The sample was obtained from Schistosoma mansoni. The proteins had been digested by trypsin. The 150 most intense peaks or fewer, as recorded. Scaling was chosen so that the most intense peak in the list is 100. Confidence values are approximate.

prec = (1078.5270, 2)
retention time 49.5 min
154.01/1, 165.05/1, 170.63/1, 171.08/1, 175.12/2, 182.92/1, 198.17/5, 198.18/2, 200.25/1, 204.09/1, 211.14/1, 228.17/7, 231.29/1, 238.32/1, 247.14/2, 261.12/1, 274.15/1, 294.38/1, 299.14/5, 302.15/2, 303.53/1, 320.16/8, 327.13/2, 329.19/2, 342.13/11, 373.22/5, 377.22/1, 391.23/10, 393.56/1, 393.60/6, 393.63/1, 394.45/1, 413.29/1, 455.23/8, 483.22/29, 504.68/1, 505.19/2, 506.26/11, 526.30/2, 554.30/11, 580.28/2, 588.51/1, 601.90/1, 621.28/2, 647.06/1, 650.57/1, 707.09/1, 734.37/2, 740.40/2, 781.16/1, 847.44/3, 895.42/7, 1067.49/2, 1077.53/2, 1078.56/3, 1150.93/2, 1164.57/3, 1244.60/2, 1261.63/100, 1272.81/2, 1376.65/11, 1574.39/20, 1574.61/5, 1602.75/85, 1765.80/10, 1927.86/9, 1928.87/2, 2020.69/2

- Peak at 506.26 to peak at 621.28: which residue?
  Gap 115.02: aspartate (D), residue mass 115.03.

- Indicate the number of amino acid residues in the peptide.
  The peptide has 18 residues.

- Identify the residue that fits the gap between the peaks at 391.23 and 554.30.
  Peak-to-peak difference 163.07; matches tyrosine (Y), residue mass 163.06.

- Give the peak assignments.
  m/z 1261.63: y11
m/z 1602.75: y14
m/z 506.26: y4
m/z 554.30: b4
m/z 342.13: int PED
m/z 1376.65: y12
m/z 391.23: b3
m/z 1765.80: y15
m/z 455.23: int KYY
m/z 228.17: b2
m/z 895.42: b7
m/z 299.14: int YY-CO
m/z 373.22: b3-H2O
m/z 847.44: y7
m/z 1164.57: y10
m/z 175.12: y1
m/z 526.30: a4
m/z 621.28: y5
m/z 1244.60: y11-NH3
m/z 505.19: int YPED
m/z 734.37: y6
m/z 327.13: int YY
m/z 377.22: y3
m/z 211.14: b2-NH3
m/z 261.12: int YP

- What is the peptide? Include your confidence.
  VKYYPEDPSTELIDETTR - secure, 99%

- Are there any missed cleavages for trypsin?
  1 altogether: after K2.

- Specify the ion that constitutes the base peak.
  The signal at m/z 1261.63 corresponds to y11, namely the last 11 residues (PSTELIDETTR), charge 1+.

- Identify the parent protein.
  Putative merlin/moesin/ezrin/radixin (G4VND1), residues 82 to 99.

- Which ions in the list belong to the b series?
  b2, b3, b4 and b7.